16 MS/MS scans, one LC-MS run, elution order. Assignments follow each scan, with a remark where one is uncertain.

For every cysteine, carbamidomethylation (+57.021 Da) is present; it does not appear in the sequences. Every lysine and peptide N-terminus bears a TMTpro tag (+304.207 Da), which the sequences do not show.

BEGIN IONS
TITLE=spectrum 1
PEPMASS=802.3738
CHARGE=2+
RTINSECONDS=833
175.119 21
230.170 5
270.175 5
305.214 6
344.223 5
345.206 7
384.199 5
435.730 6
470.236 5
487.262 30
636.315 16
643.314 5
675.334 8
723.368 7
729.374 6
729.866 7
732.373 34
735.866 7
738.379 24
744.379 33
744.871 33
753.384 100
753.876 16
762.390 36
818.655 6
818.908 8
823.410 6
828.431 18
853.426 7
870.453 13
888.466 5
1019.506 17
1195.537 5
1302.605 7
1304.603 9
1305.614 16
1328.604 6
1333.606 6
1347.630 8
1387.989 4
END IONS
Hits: {"SEDARSS(+79.97)PSQR": "80%", "SEDARS(+79.97)SPSQR": "10%"}
Peak labels (best match): 175.119 y1, 487.262 y4, 636.315 b3, 470.236 y4-NH3, 643.314 y6-H3PO4, 870.453 y8-H3PO4, 435.730 y8-H3PO4 2+, 1019.506 b7-H3PO4, 753.384 parent-H3PO4 2+, 305.214 whole tag

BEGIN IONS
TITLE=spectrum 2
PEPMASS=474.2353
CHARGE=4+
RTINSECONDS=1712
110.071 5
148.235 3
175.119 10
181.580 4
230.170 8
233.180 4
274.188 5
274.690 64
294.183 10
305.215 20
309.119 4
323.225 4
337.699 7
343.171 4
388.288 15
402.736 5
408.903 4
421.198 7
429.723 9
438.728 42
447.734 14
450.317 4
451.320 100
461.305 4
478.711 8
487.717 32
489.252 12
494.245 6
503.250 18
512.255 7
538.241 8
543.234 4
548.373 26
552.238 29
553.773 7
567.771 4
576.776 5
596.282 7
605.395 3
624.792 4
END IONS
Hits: {"RGS(+79.97)SSDEEGGPK": "95%"}
Modifications: phosphorylation on S3
Peak labels: 451.320 y1, 548.373 y2, 274.690 y2 2+, 605.395 y3, 343.171 b3 2+, 487.717 b6 2+, 552.238 b7 2+, 294.183 b3-H3PO4 2+, 337.699 b4-H3PO4 2+, 421.198 b5-H2O 2+, 438.728 b6-H3PO4 2+, 478.711 b6-H2O 2+, 503.250 b7-H3PO4 2+, 543.234 b7-H2O 2+, 567.771 b8-H3PO4 2+, 596.282 b9-H3PO4 2+, 624.792 b10-H3PO4 2+, 305.215 whole tag

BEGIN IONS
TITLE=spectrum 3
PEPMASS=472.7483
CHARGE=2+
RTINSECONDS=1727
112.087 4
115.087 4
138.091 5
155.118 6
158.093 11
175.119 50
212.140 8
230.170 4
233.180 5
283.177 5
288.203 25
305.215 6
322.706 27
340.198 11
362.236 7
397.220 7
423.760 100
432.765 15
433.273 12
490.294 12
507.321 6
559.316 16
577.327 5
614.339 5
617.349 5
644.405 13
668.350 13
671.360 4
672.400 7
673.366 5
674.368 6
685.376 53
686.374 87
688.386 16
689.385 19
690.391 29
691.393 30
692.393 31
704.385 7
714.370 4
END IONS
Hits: no peptide assigned

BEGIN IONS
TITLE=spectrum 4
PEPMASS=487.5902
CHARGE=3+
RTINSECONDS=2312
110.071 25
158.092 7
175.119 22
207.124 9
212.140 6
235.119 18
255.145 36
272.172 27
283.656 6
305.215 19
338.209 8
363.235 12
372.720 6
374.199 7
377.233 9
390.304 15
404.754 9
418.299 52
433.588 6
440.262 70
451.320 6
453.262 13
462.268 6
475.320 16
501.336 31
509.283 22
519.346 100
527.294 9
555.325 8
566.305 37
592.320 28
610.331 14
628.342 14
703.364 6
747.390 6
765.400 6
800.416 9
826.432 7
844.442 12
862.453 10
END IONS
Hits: {"ITPHT(+79.97)SPAPR": "70%", "ITPHTS(+79.97)PAPR": "20%", "IT(+79.97)PHTSPAPR": "5%"}
Peak labels (best match): 175.119 y1, 272.172 y2, 440.262 y4, 527.294 y5, 418.299 b1, 519.346 b2, 377.233 b4 2+, 158.092 y1-NH3, 255.145 y2-NH3, 509.283 y5-H2O, 610.331 y6-H3PO4, 747.390 y7-H3PO4, 374.199 y7-H3PO4 2+, 844.442 y8-H3PO4, 501.336 b2-H2O, 462.268 b6-H3PO4 2+, 390.304 a1, 207.124 int(PH-CO), 235.119 int(PH), 110.071 imm(H), 305.215 whole tag

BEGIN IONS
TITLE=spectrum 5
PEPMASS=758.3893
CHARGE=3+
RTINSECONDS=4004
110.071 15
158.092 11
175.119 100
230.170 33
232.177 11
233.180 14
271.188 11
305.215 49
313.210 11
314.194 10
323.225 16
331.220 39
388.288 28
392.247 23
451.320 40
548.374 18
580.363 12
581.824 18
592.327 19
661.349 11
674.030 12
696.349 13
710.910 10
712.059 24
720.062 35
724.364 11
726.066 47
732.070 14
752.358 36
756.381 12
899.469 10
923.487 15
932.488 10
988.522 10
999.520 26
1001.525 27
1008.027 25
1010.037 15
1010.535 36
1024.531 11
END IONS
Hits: {"SVSGKT(+79.97)PGDFYDRR": "45%", "SVS(+79.97)GKTPGDFYDRR": "40%"}
Peak labels (best match): 175.119 y1, 331.220 y2, 756.381 y5, 392.247 b1, 158.092 y1-NH3, 313.210 y2-H2O, 314.194 y2-NH3, 305.215 whole tag

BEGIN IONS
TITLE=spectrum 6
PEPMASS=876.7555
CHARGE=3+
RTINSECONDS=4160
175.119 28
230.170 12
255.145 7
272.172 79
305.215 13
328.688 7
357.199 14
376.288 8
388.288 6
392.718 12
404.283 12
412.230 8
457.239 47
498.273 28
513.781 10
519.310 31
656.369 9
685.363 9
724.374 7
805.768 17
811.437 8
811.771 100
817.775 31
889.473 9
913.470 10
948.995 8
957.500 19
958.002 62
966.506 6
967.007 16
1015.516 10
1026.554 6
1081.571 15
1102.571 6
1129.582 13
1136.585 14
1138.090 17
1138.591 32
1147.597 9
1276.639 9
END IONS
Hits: {"VDHGAEIITQS(+79.97)PGRSSVAS(+79.97)PR": "85%", "VDHGAEIIT(+79.97)QSPGRSSVAS(+79.97)PR": "10%"}
Modifications: phosphorylation on S11 and phosphorylation on S19
Peak labels (best match): 175.119 y1, 272.172 y2, 404.283 b1, 519.310 b2, 656.369 b3, 328.688 b3 2+, 357.199 b4 2+, 392.718 b5 2+, 913.470 b6, 457.239 b6 2+, 1026.554 b7, 513.781 b7 2+, 255.145 y2-NH3, 412.230 y4-H3PO4, 685.363 y7-H3PO4, 498.273 y10-H3PO4 2+, 376.288 a1, 305.215 whole tag

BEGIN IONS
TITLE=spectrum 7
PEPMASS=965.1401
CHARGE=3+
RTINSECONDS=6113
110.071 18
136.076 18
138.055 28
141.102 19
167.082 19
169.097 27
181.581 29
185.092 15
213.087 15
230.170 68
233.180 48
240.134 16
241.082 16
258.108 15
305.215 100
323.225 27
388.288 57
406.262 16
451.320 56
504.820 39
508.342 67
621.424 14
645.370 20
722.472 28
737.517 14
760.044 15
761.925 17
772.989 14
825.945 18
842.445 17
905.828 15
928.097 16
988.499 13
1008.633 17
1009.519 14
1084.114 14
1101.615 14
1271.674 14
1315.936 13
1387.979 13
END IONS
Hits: {"TTKS(+79.97)PSDS(+79.97)GYSYETIGK": "30%", "TTKS(+79.97)PS(+79.97)DSGYSYETIGK": "30%", "TTKS(+79.97)PSDSGY(+79.97)SYETIGK": "15%"}
Peak labels (best match): 451.320 y1, 508.342 y2, 621.424 y3, 722.472 y4, 1101.615 y7, 406.262 b1, 1008.633 b4-H3PO4, 504.820 b4-H3PO4 2+, 136.076 imm(Y), 305.215 whole tag

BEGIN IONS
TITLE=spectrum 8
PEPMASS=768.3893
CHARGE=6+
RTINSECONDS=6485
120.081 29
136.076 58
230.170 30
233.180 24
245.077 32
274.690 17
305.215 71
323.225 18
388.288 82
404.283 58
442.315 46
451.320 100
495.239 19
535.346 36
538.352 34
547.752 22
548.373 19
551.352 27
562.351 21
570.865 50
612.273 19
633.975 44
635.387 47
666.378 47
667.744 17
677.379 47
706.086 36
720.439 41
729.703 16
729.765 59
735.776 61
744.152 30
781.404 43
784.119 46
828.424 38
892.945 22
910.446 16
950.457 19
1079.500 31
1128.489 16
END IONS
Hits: no peptide assigned

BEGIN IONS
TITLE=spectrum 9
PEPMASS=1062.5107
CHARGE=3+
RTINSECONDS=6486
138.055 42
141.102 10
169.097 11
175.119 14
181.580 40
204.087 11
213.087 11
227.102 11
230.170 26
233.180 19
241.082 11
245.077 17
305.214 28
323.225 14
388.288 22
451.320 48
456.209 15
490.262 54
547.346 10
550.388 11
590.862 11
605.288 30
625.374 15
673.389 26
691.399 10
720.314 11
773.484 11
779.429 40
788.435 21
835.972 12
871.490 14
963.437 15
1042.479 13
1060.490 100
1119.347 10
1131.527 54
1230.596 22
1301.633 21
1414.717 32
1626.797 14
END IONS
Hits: {"S(+79.97)KSISSS(+79.97)NPDLAVAPGSVDDEVSR": "40%", "SKS(+79.97)ISSS(+79.97)NPDLAVAPGSVDDEVSR": "25%", "SKSIS(+79.97)SS(+79.97)NPDLAVAPGSVDDEVSR": "20%"}
Peak labels (best match): 175.119 y1, 490.262 y4, 605.288 y5, 720.314 y6, 963.437 y9, 1060.490 y10, 1131.527 y11, 1230.596 y12, 1301.633 y13, 1414.717 y14, 1626.797 y16, 1042.479 y10-H2O, 547.346 b5-H3PO4 2+, 590.862 b6-H3PO4 2+, 141.102 int(AP-CO), 169.097 int(AP), 213.087 int(PD), 245.077 int(DE), 456.209 int(PGSVD), 305.214 whole tag

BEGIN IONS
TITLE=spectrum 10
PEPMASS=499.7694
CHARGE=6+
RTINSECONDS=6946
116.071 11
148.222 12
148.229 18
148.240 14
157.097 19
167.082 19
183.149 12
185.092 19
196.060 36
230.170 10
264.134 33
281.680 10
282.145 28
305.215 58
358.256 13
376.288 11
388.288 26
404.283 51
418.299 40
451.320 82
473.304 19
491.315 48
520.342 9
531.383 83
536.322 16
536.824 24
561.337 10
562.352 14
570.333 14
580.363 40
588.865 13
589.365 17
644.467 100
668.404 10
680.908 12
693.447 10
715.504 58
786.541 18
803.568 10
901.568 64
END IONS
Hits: {"VSPSKS(+79.97)PSLSPS(+79.97)PPSPLEK": "35%", "VSPSKS(+79.97)PSLS(+79.97)PSPPSPLEK": "35%", "VSPS(+79.97)KSPSLSPS(+79.97)PPSPLEK": "5%", "VSPS(+79.97)KSPSLS(+79.97)PSPPSPLEK": "5%"}
Peak labels (best match): 451.320 y1, 580.363 y2, 693.447 y3, 536.322 y7 2+, 404.283 b1, 491.315 b2, 562.352 y2-H2O, 281.680 y2-H2O 2+, 473.304 b2-H2O, 588.865 b6-H3PO4 2+, 680.908 b8-H3PO4 2+, 376.288 a1, 264.134 int(PPS-H2O), 282.145 int(PPS), 305.215 whole tag, 589.365 b6-H3PO4 2+ isotope

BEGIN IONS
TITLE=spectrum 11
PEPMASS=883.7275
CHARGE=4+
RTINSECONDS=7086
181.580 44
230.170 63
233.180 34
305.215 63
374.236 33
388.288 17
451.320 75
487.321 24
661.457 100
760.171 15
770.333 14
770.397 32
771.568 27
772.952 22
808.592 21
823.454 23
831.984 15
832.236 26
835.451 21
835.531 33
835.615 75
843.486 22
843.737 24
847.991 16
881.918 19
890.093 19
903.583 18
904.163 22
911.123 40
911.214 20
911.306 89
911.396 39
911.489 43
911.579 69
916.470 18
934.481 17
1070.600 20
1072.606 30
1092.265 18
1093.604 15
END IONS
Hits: {"S(+79.97)LGEQDQM(+15.99)TLRPPEKVDLEPLK": "55%"}
Peak labels: 451.320 y1, 661.457 y3, 903.583 y5, 487.321 b2-H3PO4, 916.470 b6-H3PO4, 305.215 whole tag

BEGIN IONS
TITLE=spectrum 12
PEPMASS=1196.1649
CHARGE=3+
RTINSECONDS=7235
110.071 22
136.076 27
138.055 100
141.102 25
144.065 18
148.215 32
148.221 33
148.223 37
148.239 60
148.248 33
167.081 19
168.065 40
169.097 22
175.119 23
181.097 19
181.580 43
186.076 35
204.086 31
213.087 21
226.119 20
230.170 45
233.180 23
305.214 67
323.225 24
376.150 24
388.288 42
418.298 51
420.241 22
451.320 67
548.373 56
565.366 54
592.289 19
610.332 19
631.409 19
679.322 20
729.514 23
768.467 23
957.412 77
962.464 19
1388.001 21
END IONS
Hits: {"DGDSYDPY(+79.97)DFSDTEEEM(+15.99)PQVHT(+79.97)PK": "40%", "DGDSYDPYDFS(+79.97)DTEEEM(+15.99)PQVHT(+79.97)PK": "30%", "DGDSYDPYDFSDT(+79.97)EEEM(+15.99)PQVHT(+79.97)PK": "15%"}
Peak labels (best match): 451.320 y1, 548.373 y2, 420.241 b1, 592.289 b3, 679.322 b4, 957.412 b6, 631.409 y3-H3PO4, 768.467 y4-H3PO4, 376.150 int(YDP), 110.071 imm(H), 136.076 imm(Y), 305.214 whole tag

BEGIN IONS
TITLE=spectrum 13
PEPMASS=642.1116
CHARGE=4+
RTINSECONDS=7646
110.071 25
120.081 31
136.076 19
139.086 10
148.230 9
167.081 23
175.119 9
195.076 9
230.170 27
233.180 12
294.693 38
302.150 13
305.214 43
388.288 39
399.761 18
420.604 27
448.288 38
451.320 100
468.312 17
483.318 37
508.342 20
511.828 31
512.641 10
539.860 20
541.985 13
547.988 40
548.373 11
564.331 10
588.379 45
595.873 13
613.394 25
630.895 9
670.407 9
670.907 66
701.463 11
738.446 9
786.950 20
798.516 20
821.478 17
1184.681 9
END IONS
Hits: {"LKDLFDYS(+79.97)PPLHK": "98%"}
Modifications: phosphorylation on S8
Peak labels: 451.320 y1, 588.379 y2, 294.693 y2 2+, 701.463 y3, 798.516 y4, 399.761 y4 2+, 448.288 y5 2+, 483.318 b3 2+, 539.860 b4 2+, 613.394 b5 2+, 670.907 b6 2+, 564.331 y7-H3PO4 2+, 786.950 b8-H3PO4 2+, 110.071 imm(H), 120.081 imm(F), 136.076 imm(Y), 305.214 whole tag

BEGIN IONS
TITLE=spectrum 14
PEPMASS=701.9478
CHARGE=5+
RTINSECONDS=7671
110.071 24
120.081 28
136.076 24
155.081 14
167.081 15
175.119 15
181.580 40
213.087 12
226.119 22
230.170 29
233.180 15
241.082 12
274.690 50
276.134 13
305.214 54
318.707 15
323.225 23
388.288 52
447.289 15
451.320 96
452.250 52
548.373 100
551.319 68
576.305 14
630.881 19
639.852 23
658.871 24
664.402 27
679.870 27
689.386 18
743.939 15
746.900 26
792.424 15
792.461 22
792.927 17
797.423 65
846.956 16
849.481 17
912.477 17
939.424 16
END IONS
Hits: {"M(+15.99)VIQGPSS(+79.97)PQGEAMVTDVLEDQKEGR": "70%", "M(+15.99)VIQGPS(+79.97)SPQGEAMVTDVLEDQKEGR": "15%"}
Peak labels (best match): 175.119 y1, 639.852 y8 2+, 689.386 y9 2+, 746.900 y10 2+, 797.423 y11 2+, 846.956 y12 2+, 912.477 y13 2+, 452.250 b1, 551.319 b2, 664.402 b3, 792.461 b4, 849.481 b5, 305.214 whole tag

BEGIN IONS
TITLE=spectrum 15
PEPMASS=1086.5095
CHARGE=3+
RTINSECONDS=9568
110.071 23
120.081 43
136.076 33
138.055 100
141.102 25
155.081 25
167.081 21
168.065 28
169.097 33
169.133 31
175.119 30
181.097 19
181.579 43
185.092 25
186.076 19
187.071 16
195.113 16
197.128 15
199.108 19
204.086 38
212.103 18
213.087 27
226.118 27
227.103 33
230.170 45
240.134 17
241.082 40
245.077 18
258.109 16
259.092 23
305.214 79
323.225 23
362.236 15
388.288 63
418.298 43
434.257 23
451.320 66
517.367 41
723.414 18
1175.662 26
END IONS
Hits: {"DRCEKEPSFT(+79.97)CASDGLTYYNR": "45%", "AS(+79.97)PCLERDNSSFLVSFMVDARGGAMR": "10%", "GQVLLIFS(+79.97)DGLQSESNIMLENQS(+79.97)DR": "5%"}
Peak labels (best match): 175.119 y1, 120.081 imm(F), 136.076 imm(Y), 305.214 whole tag

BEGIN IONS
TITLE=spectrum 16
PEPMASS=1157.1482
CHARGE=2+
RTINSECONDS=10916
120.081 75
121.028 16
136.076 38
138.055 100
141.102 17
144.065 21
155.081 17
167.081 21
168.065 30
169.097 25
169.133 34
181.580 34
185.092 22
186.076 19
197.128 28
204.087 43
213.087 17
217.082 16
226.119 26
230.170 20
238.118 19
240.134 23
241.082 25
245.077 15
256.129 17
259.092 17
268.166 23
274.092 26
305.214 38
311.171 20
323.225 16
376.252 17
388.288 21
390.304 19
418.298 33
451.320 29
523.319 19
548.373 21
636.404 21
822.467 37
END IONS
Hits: unidentified

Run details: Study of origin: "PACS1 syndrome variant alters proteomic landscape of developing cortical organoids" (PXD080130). Taxonomy: Homo sapiens. The sample: material: cortical organoids. Peptides were generated by digestion with trypsin. Run on Orbitrap Fusion Lumos, fragmented with HCD.